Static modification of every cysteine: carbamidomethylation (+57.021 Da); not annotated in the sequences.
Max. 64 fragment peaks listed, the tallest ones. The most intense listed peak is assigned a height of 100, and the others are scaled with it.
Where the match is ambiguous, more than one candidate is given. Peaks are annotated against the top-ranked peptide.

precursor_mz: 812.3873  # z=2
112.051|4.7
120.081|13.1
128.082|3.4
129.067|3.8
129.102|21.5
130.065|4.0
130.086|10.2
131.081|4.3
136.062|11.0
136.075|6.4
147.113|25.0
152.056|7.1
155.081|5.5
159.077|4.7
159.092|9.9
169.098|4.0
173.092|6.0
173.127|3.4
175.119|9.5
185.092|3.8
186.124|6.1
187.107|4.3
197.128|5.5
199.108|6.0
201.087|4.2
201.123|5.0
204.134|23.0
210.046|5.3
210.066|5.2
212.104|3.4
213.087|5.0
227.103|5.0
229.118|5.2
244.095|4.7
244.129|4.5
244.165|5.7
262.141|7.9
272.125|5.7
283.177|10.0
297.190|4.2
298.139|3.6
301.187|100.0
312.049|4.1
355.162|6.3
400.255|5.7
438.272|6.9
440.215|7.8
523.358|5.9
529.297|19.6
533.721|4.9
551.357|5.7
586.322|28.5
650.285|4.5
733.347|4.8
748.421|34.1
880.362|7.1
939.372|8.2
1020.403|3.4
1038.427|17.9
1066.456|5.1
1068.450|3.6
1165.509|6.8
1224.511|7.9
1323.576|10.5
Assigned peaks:
m/z 147.113: y1 +K
m/z 204.134: y2 +G
m/z 301.187: y3 +P
m/z 400.255: y4 +V
m/z 733.347: y12++
m/z 159.077: b2 +SA
m/z 650.285: b6
m/z 939.372: b8 +CE
m/z 1038.427: b9 +V
m/z 1224.511: b10 +W
m/z 1323.576: b11 +V
m/z 129.102: y1-H2O
m/z 130.086: y1-NH3
m/z 186.124: y2-H2O
m/z 187.107: y2-NH3
m/z 283.177: y3-H2O
m/z 131.081: a2
m/z 155.081: int PG
m/z 169.098: int AP
m/z 197.128: int VP
m/z 199.108: int PE-CO
m/z 201.123: int EV-CO
m/z 227.103: int PE
m/z 229.118: int EV
m/z 298.139: int APE
m/z 355.162: int PEQ
m/z 159.092: imm W
Plausible peptides:
* SAPEQHCEVWVPGK | 0.99
Mods: only the fixed ones; Formula: C71H106N20O22S; Calculated mass: 1622.7511 Da; Mass error: +5.5 ppm; Explained intensity: 54%; Backbone bonds with an ion: 8 of 13; Source protein: Peptidase_M13_N domain-containing protein (nep-17, O45569); Location: 1574-1587; Species: Caenorhabditis elegans; Precursor neutral mass: 1622.760 Da; Order not fixed by the main ion series: S1-A2, P3-H6, C7-E8

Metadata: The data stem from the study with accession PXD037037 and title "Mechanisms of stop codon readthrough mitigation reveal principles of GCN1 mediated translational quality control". The study's record names Caenorhabditis elegans and Homo sapiens. Digestion enzyme: trypsin. Acquired on Q Exactive HF with HCD.